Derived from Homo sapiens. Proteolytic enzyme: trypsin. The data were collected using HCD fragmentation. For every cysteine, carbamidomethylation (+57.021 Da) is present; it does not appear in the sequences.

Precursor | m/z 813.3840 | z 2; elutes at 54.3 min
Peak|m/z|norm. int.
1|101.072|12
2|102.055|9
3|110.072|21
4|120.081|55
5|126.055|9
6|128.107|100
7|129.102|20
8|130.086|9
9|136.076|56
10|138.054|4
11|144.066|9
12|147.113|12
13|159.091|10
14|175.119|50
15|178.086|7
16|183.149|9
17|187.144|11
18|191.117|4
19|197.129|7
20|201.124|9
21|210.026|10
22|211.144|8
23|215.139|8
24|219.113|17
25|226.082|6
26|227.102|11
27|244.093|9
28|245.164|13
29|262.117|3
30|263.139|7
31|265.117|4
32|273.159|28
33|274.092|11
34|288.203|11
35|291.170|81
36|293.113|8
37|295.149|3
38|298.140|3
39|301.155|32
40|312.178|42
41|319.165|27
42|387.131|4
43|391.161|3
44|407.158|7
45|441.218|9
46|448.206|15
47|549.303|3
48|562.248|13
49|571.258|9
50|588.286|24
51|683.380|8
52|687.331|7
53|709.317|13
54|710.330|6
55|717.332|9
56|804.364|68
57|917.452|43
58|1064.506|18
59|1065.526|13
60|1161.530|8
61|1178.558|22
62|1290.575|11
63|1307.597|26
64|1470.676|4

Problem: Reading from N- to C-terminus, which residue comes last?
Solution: The residue is arginine (R).

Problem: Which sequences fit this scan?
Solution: (ac)-LYENFISEFEHR (99%)

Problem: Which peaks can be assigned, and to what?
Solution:
- Imm-E, 102.055
- Imm-H, 110.072
- Imm-F, 120.081
- a1, 128.107
- Imm-Y, 136.076
- y1, 175.119
- IS internal, 201.124
- EN-H2O internal, 226.082
- EN internal, 244.093
- NF internal, 262.117
- YE-CO internal, 265.117
- a2, 291.170
- YE internal, 293.113
- y2-NH3, 295.149
- b2-H2O, 301.155
- y2, 312.178
- b2, 319.165
- ENF internal, 391.161
- YEN internal, 407.158
- y3, 441.218
- b3, 448.206
- b4, 562.248
- y4-NH3, 571.258
- y4, 588.286
- b5, 709.317
- y5, 717.332
- y6, 804.364
- y7, 917.452
- y8, 1064.506
- y9-NH3, 1161.530
- y9, 1178.558
- y10-NH3, 1290.575
- y10, 1307.597
- y11, 1470.676

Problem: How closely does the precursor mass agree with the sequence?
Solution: By calculation the m/z is 813.3834, which means an error of +0.8 ppm.